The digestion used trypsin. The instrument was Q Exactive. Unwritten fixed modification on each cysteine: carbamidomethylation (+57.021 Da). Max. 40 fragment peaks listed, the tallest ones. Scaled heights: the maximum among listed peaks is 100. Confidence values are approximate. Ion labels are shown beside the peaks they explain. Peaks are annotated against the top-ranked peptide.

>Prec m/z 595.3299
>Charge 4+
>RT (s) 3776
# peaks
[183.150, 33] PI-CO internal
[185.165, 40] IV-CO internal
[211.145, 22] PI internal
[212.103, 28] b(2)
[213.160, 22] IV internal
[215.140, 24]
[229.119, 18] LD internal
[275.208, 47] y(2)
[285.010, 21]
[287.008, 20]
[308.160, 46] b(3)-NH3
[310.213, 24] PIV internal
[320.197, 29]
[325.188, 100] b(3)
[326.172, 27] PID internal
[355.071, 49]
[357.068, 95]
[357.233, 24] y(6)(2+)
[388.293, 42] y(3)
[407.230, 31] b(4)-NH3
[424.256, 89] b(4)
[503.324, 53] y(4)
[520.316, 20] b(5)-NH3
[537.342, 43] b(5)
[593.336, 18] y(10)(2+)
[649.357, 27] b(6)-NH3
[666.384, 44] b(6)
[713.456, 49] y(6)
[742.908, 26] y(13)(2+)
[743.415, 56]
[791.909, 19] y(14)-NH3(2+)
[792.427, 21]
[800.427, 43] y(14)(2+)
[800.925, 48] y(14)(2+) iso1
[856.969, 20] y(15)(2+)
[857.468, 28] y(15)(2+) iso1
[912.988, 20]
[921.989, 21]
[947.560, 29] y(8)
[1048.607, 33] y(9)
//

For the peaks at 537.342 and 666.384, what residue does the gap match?
The step is 129.042; glutamate (E) has residue mass 129.043 and matches it.

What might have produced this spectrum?
NPIVIELDGLEHTFSPIDIKK
Assignment confidence: 99%

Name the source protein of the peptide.
Uncharacterized protein (FUG_LOCUS122077, A0A4U9F712, Gibberella zeae), residues 87 to 107.

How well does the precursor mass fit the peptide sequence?
Error in ppm: +0.5 (calculated m/z 595.3296).